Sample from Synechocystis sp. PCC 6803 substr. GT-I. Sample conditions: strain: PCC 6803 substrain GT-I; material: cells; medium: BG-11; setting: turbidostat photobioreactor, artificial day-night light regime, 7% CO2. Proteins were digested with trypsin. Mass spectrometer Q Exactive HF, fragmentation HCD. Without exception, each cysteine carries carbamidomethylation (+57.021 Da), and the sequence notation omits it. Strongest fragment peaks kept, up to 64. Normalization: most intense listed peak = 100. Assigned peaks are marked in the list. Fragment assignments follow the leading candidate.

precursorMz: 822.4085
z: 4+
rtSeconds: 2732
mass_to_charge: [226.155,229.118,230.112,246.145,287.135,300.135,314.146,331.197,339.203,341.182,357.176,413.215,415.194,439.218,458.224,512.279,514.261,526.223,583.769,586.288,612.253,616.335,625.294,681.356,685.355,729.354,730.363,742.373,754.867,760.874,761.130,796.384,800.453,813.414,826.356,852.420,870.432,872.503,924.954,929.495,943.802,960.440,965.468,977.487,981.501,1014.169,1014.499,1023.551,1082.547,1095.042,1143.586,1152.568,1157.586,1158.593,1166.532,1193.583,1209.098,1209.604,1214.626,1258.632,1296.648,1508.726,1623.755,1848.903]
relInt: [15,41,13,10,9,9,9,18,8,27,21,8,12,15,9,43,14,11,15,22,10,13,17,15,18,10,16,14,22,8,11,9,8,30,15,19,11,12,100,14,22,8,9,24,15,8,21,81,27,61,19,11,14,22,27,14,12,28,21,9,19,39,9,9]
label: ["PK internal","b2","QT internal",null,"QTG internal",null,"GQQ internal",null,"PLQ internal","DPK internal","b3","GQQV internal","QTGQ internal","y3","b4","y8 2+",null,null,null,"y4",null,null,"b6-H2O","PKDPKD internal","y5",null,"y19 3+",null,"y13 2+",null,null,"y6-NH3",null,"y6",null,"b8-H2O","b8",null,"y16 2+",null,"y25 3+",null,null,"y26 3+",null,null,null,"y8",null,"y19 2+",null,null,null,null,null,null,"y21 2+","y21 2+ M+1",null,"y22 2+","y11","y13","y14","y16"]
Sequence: DLQTGQQVIDPKDPKDPDSGEPLQVFYEK, confident
Mods: none; Formula: C145H224N36O51; From protein: Leucine--tRNA ligase (leuS, P73274); Protein positions: 594-622; Organism: Synechocystis sp.; Neutral mass: 3285.605 Da